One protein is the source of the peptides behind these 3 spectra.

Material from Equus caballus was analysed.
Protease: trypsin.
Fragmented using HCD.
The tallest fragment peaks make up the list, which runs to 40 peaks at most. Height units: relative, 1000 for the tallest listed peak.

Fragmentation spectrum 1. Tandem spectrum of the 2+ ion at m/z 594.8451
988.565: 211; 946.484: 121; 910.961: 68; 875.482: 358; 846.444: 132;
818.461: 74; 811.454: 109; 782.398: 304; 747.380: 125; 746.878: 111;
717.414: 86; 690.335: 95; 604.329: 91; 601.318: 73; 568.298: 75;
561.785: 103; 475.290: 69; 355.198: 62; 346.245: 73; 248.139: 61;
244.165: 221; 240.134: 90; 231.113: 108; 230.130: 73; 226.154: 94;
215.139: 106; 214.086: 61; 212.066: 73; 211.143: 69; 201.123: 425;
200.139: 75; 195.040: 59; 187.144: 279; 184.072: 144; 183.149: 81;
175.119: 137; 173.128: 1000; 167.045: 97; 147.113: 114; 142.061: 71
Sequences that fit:
1) SLLGTLEEAKK (near certain, 99%)
Matched peaks: 173.128 -> a2, 201.123 -> b2, 875.482 -> y8, 187.144 -> TL-CO internal, 988.565 -> y9, 147.113 -> y1, 215.139 -> TL internal, 604.329 -> y5, 717.414 -> y6, 200.139 -> AK internal, 818.461 -> y7, 346.245 -> y3, 475.290 -> y4

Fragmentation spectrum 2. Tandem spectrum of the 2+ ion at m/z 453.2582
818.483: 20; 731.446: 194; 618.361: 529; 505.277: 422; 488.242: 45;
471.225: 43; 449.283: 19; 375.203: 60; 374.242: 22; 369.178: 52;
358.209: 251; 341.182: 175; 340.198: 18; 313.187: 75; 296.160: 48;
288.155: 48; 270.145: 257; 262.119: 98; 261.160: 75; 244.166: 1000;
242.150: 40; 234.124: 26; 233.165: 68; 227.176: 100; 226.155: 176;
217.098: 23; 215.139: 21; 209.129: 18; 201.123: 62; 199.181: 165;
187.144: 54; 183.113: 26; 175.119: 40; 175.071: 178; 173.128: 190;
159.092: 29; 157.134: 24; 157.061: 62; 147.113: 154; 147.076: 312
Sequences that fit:
1) SSLLFNPK (near certain, 99%)
Matched peaks: 244.166 -> y2, 618.361 -> y5, 505.277 -> y4, 147.076 -> a2, 270.145 -> b3-H2O, 358.209 -> y3, 731.446 -> y6, 173.128 -> SL-CO internal, 175.071 -> b2, 226.155 -> y2-H2O, 341.182 -> y3-NH3, 199.181 -> LL-CO internal, 147.113 -> y1, 227.176 -> LL internal, 262.119 -> FN internal, 261.160 -> LF internal, 233.165 -> LF-CO internal, 201.123 -> SL internal, 157.061 -> b2-H2O, 375.203 -> LFN internal, 288.155 -> b3, 183.113 -> SL-H2O internal, 234.124 -> FN-CO internal, 374.242 -> LLF internal, 818.483 -> y7, 340.198 -> y3-H2O

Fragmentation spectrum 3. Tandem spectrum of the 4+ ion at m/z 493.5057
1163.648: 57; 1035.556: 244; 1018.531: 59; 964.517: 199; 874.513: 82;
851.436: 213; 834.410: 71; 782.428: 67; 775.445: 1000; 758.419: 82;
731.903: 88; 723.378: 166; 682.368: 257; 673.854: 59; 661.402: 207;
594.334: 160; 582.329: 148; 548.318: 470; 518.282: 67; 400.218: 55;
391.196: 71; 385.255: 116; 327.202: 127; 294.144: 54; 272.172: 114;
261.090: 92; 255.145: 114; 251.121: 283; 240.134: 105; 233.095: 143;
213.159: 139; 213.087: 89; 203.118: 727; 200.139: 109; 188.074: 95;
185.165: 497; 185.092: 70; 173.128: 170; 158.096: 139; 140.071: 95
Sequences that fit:
1) FMETVAEKALQEYRQK (near certain, 99%)
Matched peaks: 251.121 -> a2, 682.368 -> y11²⁺, 1035.556 -> y8, 851.436 -> y6, 964.517 -> y7, 723.378 -> y5, 594.334 -> y4, 582.329 -> y9²⁺, 731.903 -> y12²⁺, 834.410 -> y6-NH3, 782.428 -> y13²⁺, 518.282 -> y8²⁺, 673.854 -> y11-NH3²⁺, 1018.531 -> y8-NH3, 1163.648 -> y9, 400.218 -> AEKA internal
Another precursor seems to contribute: LVNLYLPR (2+), giving 213.159 -> b2, 272.172 -> y2, 327.202 -> b3, 385.255 -> y3, 548.318 -> y4, 661.402 -> y5, 775.445 -> y6, 874.513 -> y7

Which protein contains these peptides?
Clusterin (CLU, Q29482).

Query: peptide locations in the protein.
SLLGTLEEAKK (68-78), SSLLFNPK (215-222), FMETVAEKALQEYRQK (430-445).

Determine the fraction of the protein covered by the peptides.
Residue count: 35 covered of 449 total (8%).